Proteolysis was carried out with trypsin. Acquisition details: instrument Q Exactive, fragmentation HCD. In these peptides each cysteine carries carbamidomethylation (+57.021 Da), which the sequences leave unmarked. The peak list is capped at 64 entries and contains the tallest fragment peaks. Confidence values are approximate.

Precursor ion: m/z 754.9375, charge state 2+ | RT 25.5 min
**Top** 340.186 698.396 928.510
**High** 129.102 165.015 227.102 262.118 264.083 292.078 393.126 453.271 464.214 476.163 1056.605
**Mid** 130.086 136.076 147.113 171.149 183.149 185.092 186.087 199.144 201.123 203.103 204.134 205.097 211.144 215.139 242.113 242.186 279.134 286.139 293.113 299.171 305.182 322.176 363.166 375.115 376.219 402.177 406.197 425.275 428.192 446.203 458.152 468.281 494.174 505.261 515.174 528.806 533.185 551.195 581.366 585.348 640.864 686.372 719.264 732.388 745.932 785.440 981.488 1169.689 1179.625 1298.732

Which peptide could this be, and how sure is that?
IPEIKPVNIEATGK
Probability: 0.99

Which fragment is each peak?
928.510 (y9); 698.396 (y13 2+); 340.186 (b3); 129.102 (y1-H2O); 227.102 (int(PE)); 1056.605 (y10); 453.271 (b4); 211.144 (b2); 425.275 (a4); 581.366 (b5); 745.932 (p-H2O 2+); 204.134 (y2); 376.219 (y4); 305.182 (y3); 242.186 (int(IK)); 1169.689 (y11); 183.149 (a2); 1298.732 (y12); 147.113 (y1); 468.281 (int(PEIK)); 505.261 (y5); 585.348 (y11 2+); 528.806 (y10 2+); 130.086 (y1-NH3); 322.176 (b3-H2O); 640.864 (y12-H2O 2+); 732.388 (y7)

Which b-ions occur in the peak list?
b2, b3, b4 and b5.